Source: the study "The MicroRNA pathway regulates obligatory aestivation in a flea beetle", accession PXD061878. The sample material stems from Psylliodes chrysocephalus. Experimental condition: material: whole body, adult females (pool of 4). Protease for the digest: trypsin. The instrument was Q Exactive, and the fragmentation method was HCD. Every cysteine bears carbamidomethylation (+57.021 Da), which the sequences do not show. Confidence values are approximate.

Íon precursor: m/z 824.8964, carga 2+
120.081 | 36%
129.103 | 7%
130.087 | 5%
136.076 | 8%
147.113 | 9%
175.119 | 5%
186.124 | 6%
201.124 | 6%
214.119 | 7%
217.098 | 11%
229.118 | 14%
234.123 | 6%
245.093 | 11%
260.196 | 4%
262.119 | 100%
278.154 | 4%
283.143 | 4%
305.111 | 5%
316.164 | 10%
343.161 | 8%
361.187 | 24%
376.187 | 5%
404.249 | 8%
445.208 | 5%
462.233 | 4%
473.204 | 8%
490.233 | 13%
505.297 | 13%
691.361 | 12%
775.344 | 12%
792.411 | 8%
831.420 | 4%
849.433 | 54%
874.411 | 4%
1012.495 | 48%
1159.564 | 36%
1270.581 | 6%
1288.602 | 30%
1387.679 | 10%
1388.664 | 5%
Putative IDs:
* FNVEFYGTGETGSIK (secure, 99%)
Chemical formula: C75H109N17O25 | Monoisotopic mass: 1647.7781 Da | Explained intensity: 89% | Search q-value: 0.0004 | Source protein: PWWP domain-containing protein (PSYICH_LOCUS14805, A0A9P0GLU6) | Protein positions: 34-48 | Precursor neutral mass: 1647.778 Da
Assignments:
* 147.113 = y1+
* 260.196 = y2+
* 404.249 = y4+
* 505.297 = y5+
* 691.361 = y7+
* 792.411 = y8+
* 849.433 = y9+
* 1012.495 = y10+
* 1159.564 = y11+
* 1288.602 = y12+
* 1387.679 = y13+
* 262.119 = b2+
* 361.187 = b3+
* 490.233 = b4+
* 129.103 = y1-H2O+
* 130.087 = y1-NH3+
* 831.420 = y9-H2O+
* 1270.581 = y12-H2O+
* 245.093 = b2-NH3+
* 473.204 = b4-NH3+
* 234.123 = a2+
* 462.233 = a4+
* 186.124 = internal NV-CO
* 201.124 = internal SI
* 214.119 = internal NV
* 229.118 = internal VE
* 343.161 = internal NVE
* 376.187 = internal VEF
* 120.081 = F immonium
* 136.076 = Y immonium